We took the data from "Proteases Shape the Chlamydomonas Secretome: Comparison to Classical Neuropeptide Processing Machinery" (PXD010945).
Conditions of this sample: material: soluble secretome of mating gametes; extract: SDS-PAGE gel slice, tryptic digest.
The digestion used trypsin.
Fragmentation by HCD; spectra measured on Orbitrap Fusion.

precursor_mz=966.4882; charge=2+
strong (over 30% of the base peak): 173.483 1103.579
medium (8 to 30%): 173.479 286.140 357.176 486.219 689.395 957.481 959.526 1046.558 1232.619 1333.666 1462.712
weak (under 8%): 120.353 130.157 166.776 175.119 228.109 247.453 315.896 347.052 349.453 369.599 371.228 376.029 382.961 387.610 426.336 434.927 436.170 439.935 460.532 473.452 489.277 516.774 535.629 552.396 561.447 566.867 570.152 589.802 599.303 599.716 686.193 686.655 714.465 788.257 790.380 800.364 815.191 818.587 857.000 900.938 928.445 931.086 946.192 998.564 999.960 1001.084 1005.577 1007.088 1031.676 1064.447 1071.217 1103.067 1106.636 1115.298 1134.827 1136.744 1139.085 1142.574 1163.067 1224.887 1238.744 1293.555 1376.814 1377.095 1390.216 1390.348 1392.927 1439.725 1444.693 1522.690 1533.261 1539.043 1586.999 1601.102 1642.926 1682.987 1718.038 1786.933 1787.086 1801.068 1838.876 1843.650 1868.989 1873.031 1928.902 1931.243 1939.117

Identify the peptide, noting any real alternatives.
IGDLAETEGSGNVSLNSIR (prob. 0.98)

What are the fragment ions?
175.119 -> y1, 286.140 -> b3, 357.176 -> GDLA internal, 489.277 -> y4, 599.303 -> b6, 689.395 -> y6, 900.938 -> y18-H2O^2, 957.481 -> prec-H2O^2, 959.526 -> y9, 1046.558 -> y10, 1103.579 -> y11, 1232.619 -> y12, 1333.666 -> y13, 1444.693 -> y14-H2O, 1462.712 -> y14